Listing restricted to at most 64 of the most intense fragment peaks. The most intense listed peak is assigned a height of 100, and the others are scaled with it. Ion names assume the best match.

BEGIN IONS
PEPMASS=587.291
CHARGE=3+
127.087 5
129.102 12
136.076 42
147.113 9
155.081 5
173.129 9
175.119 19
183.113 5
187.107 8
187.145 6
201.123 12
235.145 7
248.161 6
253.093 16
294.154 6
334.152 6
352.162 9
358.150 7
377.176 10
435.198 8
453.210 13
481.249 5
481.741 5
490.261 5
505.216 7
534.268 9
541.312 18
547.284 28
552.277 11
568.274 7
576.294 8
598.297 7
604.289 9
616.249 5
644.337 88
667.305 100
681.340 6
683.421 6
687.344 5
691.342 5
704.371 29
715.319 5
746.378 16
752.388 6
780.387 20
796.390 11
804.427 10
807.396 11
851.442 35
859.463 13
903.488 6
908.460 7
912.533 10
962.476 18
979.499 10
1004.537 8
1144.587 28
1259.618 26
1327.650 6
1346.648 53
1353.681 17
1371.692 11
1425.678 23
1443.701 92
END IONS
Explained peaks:
147.11 → y1
248.16 → y2
541.31 → y5
704.37 → y6
851.44 → y7
979.50 → y8
253.09 → b2
352.16 → b3
453.21 → b4
552.28 → b5
667.31 → b6
780.39 → b7
129.10 → y1-18
687.34 → y6-17
962.48 → y8-17
481.25 → y8-18(2+)
481.74 → y8-17(2+)
435.20 → b4-18
534.27 → b5-18
294.15 → internal-GHV
358.15 → internal-YGH
136.08 → imm Y
Matches:
1. HDVTVDIQFYGHVTK picked at isotope +1, probability 75%
2. HDVTVDIQ(+0.98)FYGHVTK, probability 10%
Deamidation and a 13C precursor both add about 1 Da.
From protein: Alpha-1,4 glucan phosphorylase (SMACR_09126, A0A8S8ZGG3)
Position in protein: 246-260
Species: Sordaria macrospora

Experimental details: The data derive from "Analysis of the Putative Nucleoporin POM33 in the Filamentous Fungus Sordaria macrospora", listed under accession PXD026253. The sample material stems from Sordaria macrospora. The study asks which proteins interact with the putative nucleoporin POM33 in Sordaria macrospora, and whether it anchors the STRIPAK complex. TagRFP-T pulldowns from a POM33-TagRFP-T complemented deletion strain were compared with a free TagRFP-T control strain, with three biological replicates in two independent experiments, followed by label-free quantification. Experimental condition: material: mycelium; medium: biomalt maize medium (BMM), liquid; time: 3 days growth; extract: anti-TagRFP-T pulldown, in-gel tryptic digest. The digest was prepared with trypsin. The instrument in this experiment was Q Exactive HF. Where isotope peaks gave a fragment's charge, it was converted to its singly charged m/z.